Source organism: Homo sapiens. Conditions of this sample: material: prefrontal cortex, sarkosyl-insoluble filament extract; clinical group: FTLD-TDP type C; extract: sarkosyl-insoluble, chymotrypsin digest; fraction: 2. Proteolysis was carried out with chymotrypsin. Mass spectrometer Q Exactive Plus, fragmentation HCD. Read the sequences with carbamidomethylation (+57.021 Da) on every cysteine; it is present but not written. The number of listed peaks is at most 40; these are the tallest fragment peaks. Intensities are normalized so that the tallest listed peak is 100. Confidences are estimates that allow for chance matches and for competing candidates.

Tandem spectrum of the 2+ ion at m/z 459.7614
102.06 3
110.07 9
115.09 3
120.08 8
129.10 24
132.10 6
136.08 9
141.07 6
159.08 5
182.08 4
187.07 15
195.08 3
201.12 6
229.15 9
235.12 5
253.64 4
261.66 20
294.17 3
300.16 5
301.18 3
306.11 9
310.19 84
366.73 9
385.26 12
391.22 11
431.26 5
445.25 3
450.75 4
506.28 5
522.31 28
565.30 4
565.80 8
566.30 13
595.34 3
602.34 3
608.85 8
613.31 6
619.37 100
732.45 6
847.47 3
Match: ADLPHRPL
How sure: 0.99
PTMs: none
Calculated mass: 917.5083 Da
Precursor error: -0.1 ppm
Intensity explained: 71%
Cleavages seen: 7 of 7
Protein: Misshapen-like kinase 1 (MINK1, Q8N4C8)
Protein's organism: Homo sapiens
Observed mass: 917.508 Da
Residues the ladder does not order: none
Interpreted peaks:
y5+ 619.37
y5++ 310.19
y4+ 522.31
y4++ 261.66
b2+ 187.07
y3+ 385.26
int. PHR 391.22
y6++ 366.73
y2+ 229.15
imm H 110.07
y6+ 732.45
y1+ 132.10
int. PH 235.12
a2+ 159.08
b3+ 300.16
parent-H2O++ 450.75
int. HR 294.17
y5-NH3+ 602.34
y7+ 847.47